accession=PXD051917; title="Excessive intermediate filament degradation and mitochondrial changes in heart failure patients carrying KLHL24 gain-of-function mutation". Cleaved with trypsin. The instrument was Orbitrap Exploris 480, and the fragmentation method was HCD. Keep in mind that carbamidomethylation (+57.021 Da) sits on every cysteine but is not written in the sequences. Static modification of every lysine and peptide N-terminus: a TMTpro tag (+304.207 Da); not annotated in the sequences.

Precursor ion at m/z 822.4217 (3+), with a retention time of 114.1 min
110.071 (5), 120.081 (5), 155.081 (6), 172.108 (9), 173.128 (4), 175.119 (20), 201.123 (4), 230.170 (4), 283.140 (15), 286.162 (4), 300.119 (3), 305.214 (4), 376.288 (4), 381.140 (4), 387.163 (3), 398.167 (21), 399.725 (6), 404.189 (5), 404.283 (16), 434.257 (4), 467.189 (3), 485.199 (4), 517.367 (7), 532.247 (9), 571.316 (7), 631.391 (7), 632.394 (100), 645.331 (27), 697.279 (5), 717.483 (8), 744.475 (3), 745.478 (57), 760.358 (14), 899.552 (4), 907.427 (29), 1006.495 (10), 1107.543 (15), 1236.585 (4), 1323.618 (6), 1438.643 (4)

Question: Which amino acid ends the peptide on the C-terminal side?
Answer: R = arginine.

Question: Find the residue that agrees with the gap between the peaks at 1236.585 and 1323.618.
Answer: Difference 87.033, in line with serine (S) (residue mass 87.032).

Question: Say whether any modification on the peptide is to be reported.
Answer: No.

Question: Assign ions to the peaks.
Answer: {"y1": 175.119, "y3": 404.189, "y4": 532.247, "y5": 645.331, "y6": 760.358, "y7": 907.427, "y8": 1006.495, "y9": 1107.543, "y10": 1236.585, "y11": 1323.618, "y12": 1438.643, "b1": 404.283, "b2": 517.367, "b3": 632.394, "b4": 745.478, "b6": 899.552, "y3-NH3": 387.163, "a1": 376.288, "a4": 717.483, "internal PG": 155.081, "internal TV-CO": 173.128, "internal TV": 201.123, "internal PGQ": 283.140, "internal PGQD": 398.167, "internal PGQDS": 485.199, "imm. F": 120.081, "whole tag": 305.214}

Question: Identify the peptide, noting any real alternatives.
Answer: VLDIPGQDSETVFDIQNDR (99%)

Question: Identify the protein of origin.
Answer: Serine/threonine-protein kinase N2 (PKN2, Q16513), residues 595 to 613.

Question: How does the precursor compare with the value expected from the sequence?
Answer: By calculation the m/z is 822.4208, which means an error of +1.1 ppm.